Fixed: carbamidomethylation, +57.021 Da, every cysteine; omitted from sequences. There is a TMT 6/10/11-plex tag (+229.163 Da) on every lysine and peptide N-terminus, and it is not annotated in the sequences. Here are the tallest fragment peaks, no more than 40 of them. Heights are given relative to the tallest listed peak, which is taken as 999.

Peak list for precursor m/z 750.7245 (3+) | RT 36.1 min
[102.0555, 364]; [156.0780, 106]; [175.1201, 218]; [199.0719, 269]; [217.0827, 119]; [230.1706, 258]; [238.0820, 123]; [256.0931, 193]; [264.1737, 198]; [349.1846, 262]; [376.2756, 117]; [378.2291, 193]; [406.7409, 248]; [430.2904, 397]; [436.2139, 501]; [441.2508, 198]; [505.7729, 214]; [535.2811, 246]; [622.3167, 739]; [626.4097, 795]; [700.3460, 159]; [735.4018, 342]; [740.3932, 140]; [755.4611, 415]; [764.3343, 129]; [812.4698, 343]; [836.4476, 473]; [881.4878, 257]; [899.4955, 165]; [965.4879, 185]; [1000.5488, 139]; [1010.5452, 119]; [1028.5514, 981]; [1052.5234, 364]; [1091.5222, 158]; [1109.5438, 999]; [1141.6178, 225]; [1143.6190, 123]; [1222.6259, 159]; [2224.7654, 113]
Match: VTPVEGSEIGSETLSVSSSR
Assignment confidence: almost certain
Modifications: only the fixed ones; Chemical formula: C91[13C]4H161N24[15N]O37; Calculated monoisotopic mass: 2249.1590 Da; Explained intensity: 81%; Bond coverage: 16 of 19; From protein: Phospholipid phosphatase-related protein type 4 (Plppr4, Q7TME0); Location: 708-727; Taxon: Mus musculus; Observed mass: 2249.152 Da; Order taken from the database: V1-T2, P3-V4
Peak annotations:
mz,ion
175.1201,y1
349.1846,y3
436.2139,y4
535.2811,y5
622.3167,y6
735.4018,y7
836.4476,y8
965.4879,y9
1052.5234,y10
1109.5438,y11
1222.6259,y12
430.2904,b2
626.4097,b4
755.4611,b5
812.4698,b6
899.4955,b7
1028.5514,b8
1141.6178,b9
1091.5222,y11-H2O
881.4878,b7-H2O
1010.5452,b8-H2O
1000.5488,a8
199.0719,int(SE-H2O)
217.0827,int(SE)
102.0555,immonium E
230.1706,intact tag

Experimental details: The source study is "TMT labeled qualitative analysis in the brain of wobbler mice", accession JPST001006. Sampled organism(s): Mus musculus. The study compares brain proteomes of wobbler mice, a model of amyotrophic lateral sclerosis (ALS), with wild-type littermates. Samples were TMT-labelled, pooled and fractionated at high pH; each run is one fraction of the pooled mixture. The sample: material: brain; tmt mix: wobbler and wild type; fraction: 5. The proteins underwent trypsin digestion. Measurements were performed with Q Exactive as the instrument.